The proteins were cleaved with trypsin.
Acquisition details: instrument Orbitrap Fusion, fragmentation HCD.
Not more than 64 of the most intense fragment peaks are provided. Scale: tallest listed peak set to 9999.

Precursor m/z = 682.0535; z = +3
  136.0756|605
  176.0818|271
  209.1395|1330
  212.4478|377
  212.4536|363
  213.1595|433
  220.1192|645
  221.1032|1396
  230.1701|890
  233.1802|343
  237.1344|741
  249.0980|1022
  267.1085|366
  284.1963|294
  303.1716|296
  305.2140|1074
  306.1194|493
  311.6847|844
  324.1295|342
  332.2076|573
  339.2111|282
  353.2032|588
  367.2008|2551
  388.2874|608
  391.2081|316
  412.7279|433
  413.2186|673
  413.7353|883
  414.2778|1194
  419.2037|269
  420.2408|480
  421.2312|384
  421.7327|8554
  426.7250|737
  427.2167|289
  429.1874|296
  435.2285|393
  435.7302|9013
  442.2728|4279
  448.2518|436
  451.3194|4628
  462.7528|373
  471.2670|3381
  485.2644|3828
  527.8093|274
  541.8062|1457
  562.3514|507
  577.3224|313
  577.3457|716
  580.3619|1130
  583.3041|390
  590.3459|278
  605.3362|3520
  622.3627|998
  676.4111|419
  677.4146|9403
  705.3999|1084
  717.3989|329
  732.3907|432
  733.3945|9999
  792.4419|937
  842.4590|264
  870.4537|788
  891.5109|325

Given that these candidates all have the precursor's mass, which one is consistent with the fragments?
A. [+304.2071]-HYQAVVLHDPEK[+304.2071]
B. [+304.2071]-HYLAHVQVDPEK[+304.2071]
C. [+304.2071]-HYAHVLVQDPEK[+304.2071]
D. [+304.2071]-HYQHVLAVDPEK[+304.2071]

(D)
b and y ions matched in the spectrum: 10 for A, 10 for B, 8 for C and 16 for D.

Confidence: 0.99
Peak identities: {"Imm-Y": 136.0756, "internal-HV-CO": 209.1395, "internal-VL": 213.1595, "internal-HV": 237.1344, "internal-VLA": 284.1963, "b2^2": 303.1716, "tag ion": 305.2140, "y3^2": 339.2111, "b3^2": 367.2008, "a1": 414.2778, "b4-H2O^2": 426.7250, "b4-NH3^2": 427.2167, "internal-YQH": 429.1874, "b4^2": 435.7302, "b1": 442.2728, "y1": 451.3194, "b5^2": 485.2644, "b6^2": 541.8062, "y2-H2O": 562.3514, "b7^2": 577.3224, "a2": 577.3457, "y2": 580.3619, "b2": 605.3362, "y3": 677.4146, "a3": 705.3999, "b3": 733.3945, "y4": 792.4419, "a4": 842.4590, "b4": 870.4537, "y5": 891.5109}